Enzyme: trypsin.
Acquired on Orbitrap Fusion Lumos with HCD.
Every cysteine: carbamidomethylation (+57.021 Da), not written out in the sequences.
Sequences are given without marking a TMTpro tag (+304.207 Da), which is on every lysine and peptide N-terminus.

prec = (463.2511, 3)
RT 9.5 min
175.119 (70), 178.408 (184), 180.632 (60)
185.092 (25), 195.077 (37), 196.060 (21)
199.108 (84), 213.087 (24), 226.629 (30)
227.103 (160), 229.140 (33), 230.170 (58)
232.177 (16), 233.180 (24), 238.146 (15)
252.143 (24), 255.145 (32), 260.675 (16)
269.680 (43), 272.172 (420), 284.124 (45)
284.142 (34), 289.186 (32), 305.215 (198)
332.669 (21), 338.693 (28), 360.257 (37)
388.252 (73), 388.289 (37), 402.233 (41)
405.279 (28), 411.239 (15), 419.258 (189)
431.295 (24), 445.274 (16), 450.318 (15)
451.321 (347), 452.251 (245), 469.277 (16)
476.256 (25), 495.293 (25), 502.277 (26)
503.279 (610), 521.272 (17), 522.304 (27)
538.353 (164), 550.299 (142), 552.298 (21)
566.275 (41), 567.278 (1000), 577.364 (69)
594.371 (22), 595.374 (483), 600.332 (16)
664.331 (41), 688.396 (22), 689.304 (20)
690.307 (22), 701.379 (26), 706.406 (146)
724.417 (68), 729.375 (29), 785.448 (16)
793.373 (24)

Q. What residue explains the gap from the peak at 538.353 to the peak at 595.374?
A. Between the peaks lies a gap of 57.021, matching glycine (G), for which the residue mass is 57.021.

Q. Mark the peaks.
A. [(185.092, "int. DP-CO"), (199.108, "int. PE-CO"), (213.087, "int. DP"), (227.103, "int. PE"), (260.675, "y(2)-H2O++"), (269.680, "y(2)++"), (284.124, "int. PEG"), (289.186, "y(3)-H2O++"), (305.215, "intact tag"), (402.233, "y(5)-H2O++"), (411.239, "y(5)++"), (451.321, "y(1)"), (452.251, "b(1)"), (503.279, "b(2)-CH4SO"), (538.353, "y(2)"), (567.278, "b(2)"), (577.364, "y(3)-H2O"), (595.374, "y(3)"), (600.332, "b(3)-CH4SO"), (664.331, "b(3)"), (706.406, "y(4)-H2O"), (724.417, "y(4)"), (729.375, "b(4)-CH4SO"), (793.373, "b(4)")]

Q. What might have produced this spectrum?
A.
1. M[+15.9949]DPEGSK (confidence 99%)